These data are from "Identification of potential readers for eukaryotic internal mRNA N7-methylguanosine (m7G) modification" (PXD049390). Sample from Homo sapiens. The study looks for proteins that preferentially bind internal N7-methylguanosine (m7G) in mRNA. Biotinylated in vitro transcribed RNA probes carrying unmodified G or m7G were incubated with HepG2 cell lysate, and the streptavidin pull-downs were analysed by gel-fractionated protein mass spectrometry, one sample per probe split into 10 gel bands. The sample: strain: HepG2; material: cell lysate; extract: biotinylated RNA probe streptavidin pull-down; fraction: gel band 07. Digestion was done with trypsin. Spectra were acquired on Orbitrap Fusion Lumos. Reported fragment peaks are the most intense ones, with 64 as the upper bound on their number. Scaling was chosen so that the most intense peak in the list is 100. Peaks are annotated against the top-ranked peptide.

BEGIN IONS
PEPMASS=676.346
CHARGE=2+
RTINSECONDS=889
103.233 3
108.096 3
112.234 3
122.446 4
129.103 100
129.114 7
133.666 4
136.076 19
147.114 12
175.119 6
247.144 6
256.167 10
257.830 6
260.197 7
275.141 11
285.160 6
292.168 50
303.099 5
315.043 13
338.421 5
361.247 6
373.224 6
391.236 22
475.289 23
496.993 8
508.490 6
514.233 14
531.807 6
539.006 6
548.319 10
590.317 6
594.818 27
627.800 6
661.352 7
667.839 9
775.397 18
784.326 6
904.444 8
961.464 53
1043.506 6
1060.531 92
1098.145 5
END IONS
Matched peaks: 147.114 [y1 +K]; 260.197 [y2 +I]; 475.289 [y4 +SQ]; 590.317 [y5 +D]; 661.352 [y6 +A]; 775.397 [y7 +N]; 904.444 [y8 +E]; 961.464 [y9 +G]; 1060.531 [y10 +V]; 594.818 [y11++ +K]; 292.168 [b2 +YK]; 391.236 [b3 +V]; 129.103 [y1-H2O]; 1043.506 [y10-NH3]; 275.141 [b2-NH3]; 373.224 [b3-H2O]; 667.839 [precursor-NH3++]; 136.076 [immonium Y]
Match: YKVGENADSQIK 0.99
Elemental formula: C58H94N16O21; Calculated monoisotopic mass: 1350.6779 Da; From protein: Histone H1.0 (H1-0, P07305); Taxon: Homo sapiens; Precursor neutral mass: 1350.677 Da; Residues the ladder does not order: S9-Q10